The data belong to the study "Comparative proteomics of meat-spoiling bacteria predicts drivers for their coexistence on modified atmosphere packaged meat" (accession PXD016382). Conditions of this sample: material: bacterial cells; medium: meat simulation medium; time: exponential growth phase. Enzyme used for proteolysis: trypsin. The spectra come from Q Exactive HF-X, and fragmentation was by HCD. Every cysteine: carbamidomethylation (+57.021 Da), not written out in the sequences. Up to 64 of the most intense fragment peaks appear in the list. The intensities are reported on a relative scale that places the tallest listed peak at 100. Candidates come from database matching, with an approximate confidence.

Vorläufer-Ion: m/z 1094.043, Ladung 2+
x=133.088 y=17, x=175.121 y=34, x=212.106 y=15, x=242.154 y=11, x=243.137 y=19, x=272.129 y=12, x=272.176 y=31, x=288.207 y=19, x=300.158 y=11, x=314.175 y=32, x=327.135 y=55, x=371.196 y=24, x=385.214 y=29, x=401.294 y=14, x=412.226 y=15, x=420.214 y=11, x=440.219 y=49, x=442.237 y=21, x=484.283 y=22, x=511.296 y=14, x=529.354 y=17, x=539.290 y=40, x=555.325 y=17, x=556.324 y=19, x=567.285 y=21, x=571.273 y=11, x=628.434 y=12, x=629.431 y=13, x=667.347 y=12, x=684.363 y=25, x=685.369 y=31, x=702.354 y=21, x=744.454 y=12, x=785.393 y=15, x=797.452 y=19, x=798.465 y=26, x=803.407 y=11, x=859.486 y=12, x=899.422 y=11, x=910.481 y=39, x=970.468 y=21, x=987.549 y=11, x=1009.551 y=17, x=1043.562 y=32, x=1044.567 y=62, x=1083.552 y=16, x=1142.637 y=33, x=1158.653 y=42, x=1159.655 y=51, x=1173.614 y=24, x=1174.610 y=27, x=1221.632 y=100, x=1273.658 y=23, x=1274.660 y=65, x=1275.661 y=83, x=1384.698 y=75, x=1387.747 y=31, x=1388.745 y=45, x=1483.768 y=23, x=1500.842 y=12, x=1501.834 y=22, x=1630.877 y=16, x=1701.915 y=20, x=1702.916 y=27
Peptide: YTPNDLVYPDVPFVFGSEK - 90%
PTMs: none
Elemental formula: C104H147N21O31
Calculated mass: 2186.0572 Da
Matched intensity: 18%
Cleavages seen: 7 of 18
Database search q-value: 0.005
Measured neutral mass: 2186.071 Da
Stretches of unproven order: Y1-L6, P9-D10, P12-V14, G16-K19
Assignments: y4 = 420.214, y5 = 567.285, b7-H2O = 785.393, b7 = 803.407, y8 = 910.481, y9 = 1009.551, y11 = 1221.632, y12 = 1384.698, y13 = 1483.768